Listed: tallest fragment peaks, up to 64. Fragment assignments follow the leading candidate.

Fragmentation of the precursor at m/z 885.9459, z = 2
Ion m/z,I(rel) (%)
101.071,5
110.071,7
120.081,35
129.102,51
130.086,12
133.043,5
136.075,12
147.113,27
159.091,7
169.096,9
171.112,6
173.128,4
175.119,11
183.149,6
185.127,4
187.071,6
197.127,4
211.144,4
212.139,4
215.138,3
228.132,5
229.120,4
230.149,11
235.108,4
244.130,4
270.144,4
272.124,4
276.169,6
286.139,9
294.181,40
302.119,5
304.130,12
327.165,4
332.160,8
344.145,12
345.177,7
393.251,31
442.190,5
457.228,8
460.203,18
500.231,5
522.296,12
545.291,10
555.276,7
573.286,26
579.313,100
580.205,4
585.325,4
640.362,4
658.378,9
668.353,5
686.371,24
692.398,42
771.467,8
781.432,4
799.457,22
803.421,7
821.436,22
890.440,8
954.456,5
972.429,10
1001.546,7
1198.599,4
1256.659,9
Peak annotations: y1 147.113, y2 294.181, y3 393.251, y4 522.296, y5 579.313, y6 692.398, y7 821.436, y8 972.429, y10 1198.599, b2 230.149, b3 345.177, b4 460.203, b5 573.286, b6 686.371, b7 799.457, y1-H2O 129.102, y1-NH3 130.086, y2-H2O 276.169, y7-H2O 803.421, b2-H2O 212.139, b3-H2O 327.165, b4-H2O 442.190, b5-H2O 555.276, a5 545.291, a6 658.378, int IG 171.112, int GE 187.071, int DI 229.120, int KD 244.130, int GEV 286.139, int DDI 344.145, int DDII 457.228, imm F 120.081
First choice: TKDDIIIC[Trioxidation]EIGEVFK
ID confidence: probable
Modified residues: trioxidation on C8 | Mass error: +0.9 ppm | Intensity explained: 76% | Bonds covered: 13 of 14 | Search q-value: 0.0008 | Protein: Sorting and assembly machinery component 50 homolog (Samm50, Q8BGH2) | Residues: 58-72 | Taxon: Mus musculus | Precursor neutral mass: 1769.877 Da

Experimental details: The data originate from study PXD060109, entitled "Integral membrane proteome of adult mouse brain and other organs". The sample comes from Mus musculus. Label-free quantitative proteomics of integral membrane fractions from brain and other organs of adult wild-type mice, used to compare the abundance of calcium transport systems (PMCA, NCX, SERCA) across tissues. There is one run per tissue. Recorded for this sample: genotype: wild type; material: forebrain; extract: integral membrane fraction (carbonate-extracted); time: adult. enzyme=trypsin.